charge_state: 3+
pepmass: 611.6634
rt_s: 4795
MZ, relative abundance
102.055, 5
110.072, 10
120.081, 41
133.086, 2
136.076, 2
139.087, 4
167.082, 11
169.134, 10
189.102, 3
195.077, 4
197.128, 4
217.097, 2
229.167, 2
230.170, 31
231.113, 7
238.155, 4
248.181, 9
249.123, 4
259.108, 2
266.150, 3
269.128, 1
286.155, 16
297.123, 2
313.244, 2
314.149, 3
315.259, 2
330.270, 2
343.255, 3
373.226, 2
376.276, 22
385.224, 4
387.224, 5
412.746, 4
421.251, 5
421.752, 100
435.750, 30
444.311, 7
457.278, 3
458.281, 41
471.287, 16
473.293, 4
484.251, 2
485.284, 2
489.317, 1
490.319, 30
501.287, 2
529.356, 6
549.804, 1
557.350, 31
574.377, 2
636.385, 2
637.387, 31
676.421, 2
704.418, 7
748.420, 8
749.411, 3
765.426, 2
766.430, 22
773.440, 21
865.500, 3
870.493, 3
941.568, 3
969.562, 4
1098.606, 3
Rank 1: (tmt)-IDVFS(ph)PVEFNK(tmt)
Confidence in the match: 99%
Calculated mass: 1831.9527 Da
Precursor error: +8.5 ppm
Intensity explained: 54%
Backbone bonds with an ion: 9 of 10
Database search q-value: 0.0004
Protein match: Vacuolar protein sorting-associated protein 51 homolog (Vps51, Q3UVL4)
Identified fragments: 102.055 Imm-E; 120.081 Imm-F; 169.134 internal PV-CO; 197.128 internal PV; 230.170 cleaved tag; 315.259 a1; 343.255 b1; 376.276 y1; 458.281 b2; 473.293 y2-NH3; 490.319 y2; 529.356 a3; 557.350 b3; 637.387 y3; 676.421 a4; 704.418 b4; 748.420 y4-H2O; 749.411 y4-NH3; 766.430 y4; 773.440 b5-H3PO4; 865.500 y5; 870.493 b6-H3PO4; 969.562 b7-H3PO4; 1098.606 b8-H3PO4

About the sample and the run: Sample from Mus musculus. Conditions of this sample: method: TMT labelled, phosphopeptide enrichment, LC-MS/MS. Enzyme: trypsin. Fragmentation was carried out by HCD.